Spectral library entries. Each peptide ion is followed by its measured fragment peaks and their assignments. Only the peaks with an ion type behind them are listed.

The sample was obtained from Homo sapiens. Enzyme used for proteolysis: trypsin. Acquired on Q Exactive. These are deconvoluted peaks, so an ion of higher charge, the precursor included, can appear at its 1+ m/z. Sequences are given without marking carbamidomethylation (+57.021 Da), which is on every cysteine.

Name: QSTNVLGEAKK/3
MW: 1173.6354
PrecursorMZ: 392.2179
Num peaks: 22
200.137 3 internal AK
216.100 1 b2
238.146 2 y4²⁺
275.204 10 y2
299.134 4 b3-H2O
303.129 3 internal STN
329.180 3 internal EAK
346.243 10 y3
403.191 5 a4
413.177 25 b4-H2O
414.161 14 b4-NH3
431.187 25 b4
475.288 17 y4
502.261 8 a5
513.232 21 b5-NH3
514.296 4 y5-H2O
530.256 15 b5
532.307 100 y5
645.392 41 y6
744.454 4 y7
858.494 1 y8
1029.566 4 y10-NH3
Probability: 0.99

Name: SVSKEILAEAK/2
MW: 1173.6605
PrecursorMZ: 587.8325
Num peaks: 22
218.149 11 y2
329.181 12 y3-H2O
345.176 9 internal SKE
347.190 11 y3
418.228 32 y4
427.254 8 internal EILA
451.270 17 y8²⁺
513.264 10 b5-H2O
531.276 15 b5
531.312 48 y5
644.361 8 b6
644.397 50 y6
755.430 14 y7-H2O
757.448 11 b7
773.439 75 y7
828.479 11 b8
901.534 20 y8
939.506 6 b9-H2O
957.521 10 b9
970.553 6 y9-H2O
988.567 100 y9
1087.631 12 y10
Probability: 0.99